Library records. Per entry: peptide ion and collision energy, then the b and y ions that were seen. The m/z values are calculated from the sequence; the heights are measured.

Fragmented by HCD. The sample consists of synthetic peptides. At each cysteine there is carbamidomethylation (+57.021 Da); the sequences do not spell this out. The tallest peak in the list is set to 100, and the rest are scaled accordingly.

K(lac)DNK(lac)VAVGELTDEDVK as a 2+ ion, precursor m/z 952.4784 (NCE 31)
147.113 50.2% <y1>
246.181 10.9% <y2>
316.150 29.4% <b2>
361.208 13.5% <y3>
430.193 80.1% <b3>
490.251 18.6% <y4>
630.309 100.0% <b4>
706.325 19.8% <y6>
729.378 30.9% <b5>
800.415 25.0% <b6>
819.409 37.3% <y7>
829.891 5.3% <b14(2+)>
948.452 1.5% <y8>
1005.474 50.1% <y9>
1104.542 29.7% <y10>
1175.579 82.0% <y11>
1274.647 22.6% <y12>
1299.679 4.9% <b11>

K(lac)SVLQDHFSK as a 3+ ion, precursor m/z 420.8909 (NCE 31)
147.113 100.0% <y1>
234.145 70.4% <y2>
259.640 35.8% <y4(2+)>
288.155 45.7% <b2>
317.153 15.6% <y5(2+)>
381.182 21.9% <y6(2+)>
381.213 46.9% <y3>
387.224 55.9% <b3>
437.725 69.8% <y7(2+)>
440.730 9.8% <b7(2+)>
487.259 18.7% <y8(2+)>
500.308 11.9% <b4>
514.264 5.4% <b8(2+)>
518.272 23.4% <y4>
530.775 51.4% <y9(2+)>
633.299 85.8% <y5>
761.358 66.3% <y6>
874.442 66.7% <y7>
880.452 1.5% <b7>

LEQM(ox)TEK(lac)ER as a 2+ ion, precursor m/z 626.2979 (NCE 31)
175.119 100.0% <y1>
243.134 69.1% <b2>
304.162 41.1% <y2>
367.688 2.7% <y5(2+)>
371.193 32.6% <b3>
441.205 11.9% <y6(2+)>
474.721 0.3% <b7(2+)>
504.278 42.8% <y3>
505.235 28.2% <y7(2+)>
518.228 3.8% <b4>
569.756 3.6% <y8(2+)>
633.320 47.3% <y4>
734.368 95.4% <y5>
748.318 0.3% <b6>
881.403 35.2% <y6>
1009.462 35.1% <y7>
1138.505 12.7% <y8>

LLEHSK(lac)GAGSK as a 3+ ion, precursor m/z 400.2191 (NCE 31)
147.113 17.1% <y1>
181.605 1.1% <y4(2+)>
210.116 0.5% <y5(2+)>
227.175 14.3% <b2>
234.145 9.3% <y2>
291.166 11.3% <y3>
310.174 1.0% <y6(2+)>
353.690 1.9% <y7(2+)>
356.218 0.3% <b3>
362.203 6.7% <y4>
419.225 24.5% <y5>
419.227 24.5% <b7(2+)>
422.220 80.1% <y8(2+)>
483.256 1.2% <b9(2+)>
486.741 47.6% <y9(2+)>
493.277 2.4% <b4>
526.772 1.3% <b10(2+)>
543.283 100.0% <y10(2+)>
619.341 10.8% <y6>
706.373 49.0% <y7>
780.425 0.1% <b6>
837.446 2.2% <b7>
843.432 14.6% <y8>
965.505 0.4% <b9>
972.474 2.7% <y9>

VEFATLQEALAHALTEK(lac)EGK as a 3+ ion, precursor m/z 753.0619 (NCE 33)
147.113 10.2% <y1>
204.134 25.8% <y2>
229.118 100.0% <b2>
333.177 12.0% <y3>
376.187 20.5% <b3>
447.224 4.1% <b4>
533.293 17.2% <y4>
542.785 11.4% <y9(2+)>
548.271 1.7% <b5>
578.304 5.0% <y10(2+)>
634.846 2.1% <y11(2+)>
661.356 1.8% <b6>
662.336 7.7% <y5>
670.364 12.1% <y12(2+)>
734.886 11.3% <y13(2+)>
763.383 20.6% <y6>
798.425 2.2% <b15(2+)>
798.915 18.1% <y14(2+)>
855.457 18.1% <y15(2+)>
876.467 22.6% <y7>
905.981 27.6% <y16(2+)>
941.499 18.3% <y17(2+)>
947.504 31.4% <y8>
989.494 1.8% <b9>
1015.034 19.5% <y18(2+)>
1079.555 3.5% <y19(2+)>
1084.563 43.0% <y9>
1155.600 33.6% <y10>
1268.684 15.9% <y11>
1339.722 18.0% <y12>
1468.764 13.5% <y13>
1596.823 4.4% <y14>

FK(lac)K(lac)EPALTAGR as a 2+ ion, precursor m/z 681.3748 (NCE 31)
175.119 41.8% <y1>
232.140 7.6% <y2>
303.178 9.5% <y3>
343.203 5.2% <y7(2+)>
348.192 57.5% <b2>
404.225 15.6% <y4>
517.309 5.1% <y5>
530.290 13.3% <b8(2+)>
548.308 32.5% <b3>
588.346 6.9% <y6>
607.841 5.9% <y10(2+)>
677.350 8.6% <b4>
685.399 100.0% <y7>
814.442 52.3% <y8>
845.440 2.2% <b6>
958.524 1.4% <b7>
1014.558 82.9% <y9>
1187.631 1.0% <b10>
1214.674 0.2% <y10>

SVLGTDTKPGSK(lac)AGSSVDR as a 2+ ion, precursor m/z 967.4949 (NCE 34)
175.119 13.8% <y1>
187.108 9.0% <b2>
300.192 2.4% <b3>
357.213 2.5% <b4>
566.783 7.2% <y11(2+)>
620.300 4.9% <y6>
630.831 3.5% <y12(2+)>
681.355 5.5% <y13(2+)>
691.337 2.4% <y7>
874.445 8.2% <y17(2+)>
891.453 3.1% <y8>
1035.506 4.6% <y10>
1132.559 100.0% <y11>
1260.654 7.3% <y12>
1361.702 9.5% <y13>
1476.729 4.9% <y14>
1634.798 5.7% <y16>
1747.882 3.1% <y17>